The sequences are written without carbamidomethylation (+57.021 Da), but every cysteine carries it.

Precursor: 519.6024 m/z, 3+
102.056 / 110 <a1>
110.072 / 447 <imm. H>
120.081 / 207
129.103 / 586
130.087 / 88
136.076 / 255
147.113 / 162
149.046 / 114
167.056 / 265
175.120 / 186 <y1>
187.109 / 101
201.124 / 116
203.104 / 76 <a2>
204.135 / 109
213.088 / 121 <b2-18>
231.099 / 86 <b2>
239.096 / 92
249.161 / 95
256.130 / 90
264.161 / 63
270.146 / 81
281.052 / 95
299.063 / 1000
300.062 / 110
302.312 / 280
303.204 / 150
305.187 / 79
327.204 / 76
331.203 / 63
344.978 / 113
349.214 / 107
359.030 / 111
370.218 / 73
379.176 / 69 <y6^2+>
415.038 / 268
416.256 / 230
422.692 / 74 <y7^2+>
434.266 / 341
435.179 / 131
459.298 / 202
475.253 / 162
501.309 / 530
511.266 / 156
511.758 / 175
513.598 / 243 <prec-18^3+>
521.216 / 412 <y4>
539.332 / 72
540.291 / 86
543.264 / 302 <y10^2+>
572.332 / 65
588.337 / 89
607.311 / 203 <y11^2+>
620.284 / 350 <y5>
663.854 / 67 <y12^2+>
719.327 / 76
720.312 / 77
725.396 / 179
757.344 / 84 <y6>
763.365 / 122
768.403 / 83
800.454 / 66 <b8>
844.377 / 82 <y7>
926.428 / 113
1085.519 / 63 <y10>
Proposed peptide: ETIKGALSHVCGER - 0.99
PTMs: only the fixed ones
Theoretical neutral mass: 1555.7777 Da
Matched intensity: 28%
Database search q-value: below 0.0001
Protein match: Inositol polyphosphate 1-phosphatase (INPP1, P21327)
Residues: 271-284
Observed mass: 1555.785 Da

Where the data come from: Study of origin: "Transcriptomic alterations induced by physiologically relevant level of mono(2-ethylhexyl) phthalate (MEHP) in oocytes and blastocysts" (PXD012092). The biological material was derived from Bos taurus. Digestion was done with trypsin. MS used: Q Exactive.